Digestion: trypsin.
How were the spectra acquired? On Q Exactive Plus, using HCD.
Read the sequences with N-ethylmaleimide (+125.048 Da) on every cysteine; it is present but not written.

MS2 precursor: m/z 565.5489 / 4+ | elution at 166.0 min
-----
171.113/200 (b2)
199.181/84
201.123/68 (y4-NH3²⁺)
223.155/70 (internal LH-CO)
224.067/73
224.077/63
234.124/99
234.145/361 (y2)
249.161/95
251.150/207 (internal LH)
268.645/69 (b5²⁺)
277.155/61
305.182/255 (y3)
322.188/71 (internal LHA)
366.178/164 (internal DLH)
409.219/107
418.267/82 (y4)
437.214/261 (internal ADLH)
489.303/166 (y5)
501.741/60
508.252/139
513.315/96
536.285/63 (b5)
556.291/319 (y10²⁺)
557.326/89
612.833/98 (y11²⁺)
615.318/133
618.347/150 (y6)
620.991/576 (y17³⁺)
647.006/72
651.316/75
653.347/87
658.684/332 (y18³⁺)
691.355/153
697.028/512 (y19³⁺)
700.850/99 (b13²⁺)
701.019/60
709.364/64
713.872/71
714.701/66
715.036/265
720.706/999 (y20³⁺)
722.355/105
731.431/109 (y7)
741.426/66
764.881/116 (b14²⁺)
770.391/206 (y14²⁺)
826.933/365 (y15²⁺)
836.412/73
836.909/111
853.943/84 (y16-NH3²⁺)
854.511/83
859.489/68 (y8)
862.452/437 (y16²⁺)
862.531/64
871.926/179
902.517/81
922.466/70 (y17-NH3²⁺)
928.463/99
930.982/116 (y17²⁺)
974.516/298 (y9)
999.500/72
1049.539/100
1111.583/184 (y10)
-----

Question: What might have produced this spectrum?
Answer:
* VADLHALNSNLHDQIEALASK 0.99

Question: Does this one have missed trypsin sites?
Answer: None were missed.

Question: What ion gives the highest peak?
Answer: Peak at m/z 720.706, assigned y20³⁺: the last 20 residues (ADLHALNSNLHDQIEALASK), charge 3+.

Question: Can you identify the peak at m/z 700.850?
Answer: What appears at m/z 700.850 is b13²⁺, namely the first 13 residues (VADLHALNSNLHD), charge 2+.

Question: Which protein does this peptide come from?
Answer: Nucleoprotein TPR (Mgtor, A1Z8P9), residues 1141 to 1161.